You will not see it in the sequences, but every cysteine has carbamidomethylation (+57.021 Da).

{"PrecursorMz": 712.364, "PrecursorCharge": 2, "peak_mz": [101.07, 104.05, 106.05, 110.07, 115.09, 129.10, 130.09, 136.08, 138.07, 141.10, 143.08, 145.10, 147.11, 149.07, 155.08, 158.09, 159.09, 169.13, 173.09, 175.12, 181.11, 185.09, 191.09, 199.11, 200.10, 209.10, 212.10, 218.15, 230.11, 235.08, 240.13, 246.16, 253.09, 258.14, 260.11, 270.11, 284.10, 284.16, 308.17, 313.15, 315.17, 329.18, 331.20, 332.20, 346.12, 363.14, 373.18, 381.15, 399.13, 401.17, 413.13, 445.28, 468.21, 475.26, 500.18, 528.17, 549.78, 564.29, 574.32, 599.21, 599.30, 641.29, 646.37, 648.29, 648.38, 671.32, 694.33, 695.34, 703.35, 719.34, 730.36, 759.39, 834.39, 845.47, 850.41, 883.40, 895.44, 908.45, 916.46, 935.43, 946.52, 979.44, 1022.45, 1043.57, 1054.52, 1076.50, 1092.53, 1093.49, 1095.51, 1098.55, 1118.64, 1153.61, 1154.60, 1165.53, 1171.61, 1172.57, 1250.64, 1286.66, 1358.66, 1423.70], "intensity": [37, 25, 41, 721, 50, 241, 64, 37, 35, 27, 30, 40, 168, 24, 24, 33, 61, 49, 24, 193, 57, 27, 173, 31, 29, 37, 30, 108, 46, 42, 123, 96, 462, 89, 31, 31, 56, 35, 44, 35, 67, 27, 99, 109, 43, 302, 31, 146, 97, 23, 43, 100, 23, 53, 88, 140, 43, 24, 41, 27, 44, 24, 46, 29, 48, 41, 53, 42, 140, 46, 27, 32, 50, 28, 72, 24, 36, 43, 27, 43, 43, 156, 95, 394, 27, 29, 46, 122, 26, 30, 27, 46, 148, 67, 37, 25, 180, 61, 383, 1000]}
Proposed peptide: HDQPTGTLELNAK
Estimated confidence: 0.99
Molecular formula: C60H98N18O22 | Monoisotopic mass: 1422.7103 Da | Share of listed intensity explained: 43% | Bond coverage: 10 of 12
Fragment ions: 101.07 (immonium Q), 110.07 (immonium H), 129.10 (y1-H2O), 130.09 (y1-NH3), 147.11 (y1), 218.15 (y2), 235.08 (b2-H2O), 253.09 (b2), 315.17 (y3-NH3), 332.20 (y3), 363.14 (b3-H2O), 381.15 (b3), 445.28 (y4), 574.32 (y5), 599.30 (int(PTGTLE)), 703.35 (precursor-H2O++), 845.47 (y8), 850.41 (b8), 946.52 (y9), 979.44 (b9), 1043.57 (y10), 1092.53 (b10), 1153.61 (y11-H2O), 1154.60 (y11-NH3), 1171.61 (y11), 1286.66 (y12)

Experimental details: The sample originates from Streptomyces rimosus subsp. rimosus. Experimental condition: material: cells. The peptides result from digestion with trypsin. The peptides were measured on Q Exactive HF. The software merged each recognised isotope cluster into one peak at charge 1.